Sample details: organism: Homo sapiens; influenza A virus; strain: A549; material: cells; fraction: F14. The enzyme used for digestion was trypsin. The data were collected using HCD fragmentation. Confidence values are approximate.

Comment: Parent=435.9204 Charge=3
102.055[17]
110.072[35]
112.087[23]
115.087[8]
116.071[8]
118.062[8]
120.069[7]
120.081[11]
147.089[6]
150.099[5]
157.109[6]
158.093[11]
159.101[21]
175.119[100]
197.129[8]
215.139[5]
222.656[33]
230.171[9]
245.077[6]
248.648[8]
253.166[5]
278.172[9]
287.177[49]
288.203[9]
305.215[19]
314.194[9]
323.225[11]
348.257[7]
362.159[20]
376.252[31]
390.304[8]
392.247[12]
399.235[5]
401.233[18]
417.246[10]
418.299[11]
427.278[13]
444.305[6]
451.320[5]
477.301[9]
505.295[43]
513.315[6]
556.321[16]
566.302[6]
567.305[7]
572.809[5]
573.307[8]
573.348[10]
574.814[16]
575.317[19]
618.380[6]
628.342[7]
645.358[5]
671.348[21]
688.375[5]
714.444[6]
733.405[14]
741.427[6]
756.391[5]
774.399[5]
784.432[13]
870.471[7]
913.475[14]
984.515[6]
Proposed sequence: (+304.21)-AELDELRR
Est. probability: 0.99
Alternatives: nothing close
Error: +1.6 ppm
Explained intensity: 60%
Bond coverage: 6 of 7
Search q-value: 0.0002
From protein: Huntingtin-interacting protein 1 (HIP1, O00291)
Protein positions: 435-442
Species: Homo sapiens
Stretches of unproven order: L6-R7
Interpreted peaks:
175.119  y_1
287.177  y_4^2
505.295  b_2
222.656  y_3^2
376.252  b_1
112.087  imm(R-NH3)
671.348  y_5-NH3
305.215  whole tag
401.233  y_6^2
102.055  imm(E)
556.321  y_4-NH3
913.475  y_7-NH3
733.405  b_4
427.278  y_3-NH3
784.432  y_6-NH3
158.093  y_1-NH3
573.348  y_4
314.194  y_2-NH3
477.301  a_2
278.172  y_4-H2O^2
348.257  a_1
444.305  y_3
618.380  b_3
157.109  y_1-H2O
245.077  internal DE
399.235  internal ELR
688.375  y_5